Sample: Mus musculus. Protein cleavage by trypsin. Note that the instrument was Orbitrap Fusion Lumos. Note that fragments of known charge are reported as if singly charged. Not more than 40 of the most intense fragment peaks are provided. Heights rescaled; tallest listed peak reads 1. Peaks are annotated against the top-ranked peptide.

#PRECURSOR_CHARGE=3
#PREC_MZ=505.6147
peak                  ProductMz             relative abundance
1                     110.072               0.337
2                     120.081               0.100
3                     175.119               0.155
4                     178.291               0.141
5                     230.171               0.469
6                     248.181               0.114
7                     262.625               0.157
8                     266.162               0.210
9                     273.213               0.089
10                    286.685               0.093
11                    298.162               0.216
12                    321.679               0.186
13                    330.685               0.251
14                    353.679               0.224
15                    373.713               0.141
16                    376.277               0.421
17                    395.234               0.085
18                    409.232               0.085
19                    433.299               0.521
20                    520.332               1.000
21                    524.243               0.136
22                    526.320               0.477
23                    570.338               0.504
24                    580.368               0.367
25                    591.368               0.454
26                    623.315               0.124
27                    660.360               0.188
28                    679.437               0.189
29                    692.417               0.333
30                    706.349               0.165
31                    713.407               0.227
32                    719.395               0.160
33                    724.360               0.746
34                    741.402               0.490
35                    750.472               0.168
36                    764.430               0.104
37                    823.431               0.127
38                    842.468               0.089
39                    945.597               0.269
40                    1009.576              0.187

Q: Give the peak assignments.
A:
376.277,y1
433.299,y2
520.332,y3
591.368,y4
692.417,y5
524.243,b2
623.315,b3
724.360,b4
823.431,b5
660.360,b4-CH4SO
706.349,b4-H2O
230.171,tag ion

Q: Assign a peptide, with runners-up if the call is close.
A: [TMT6plex]-M[Oxidation]M[Oxidation]VTVTASGK[TMT6plex]
Probability correct: 99%
Runners-up: none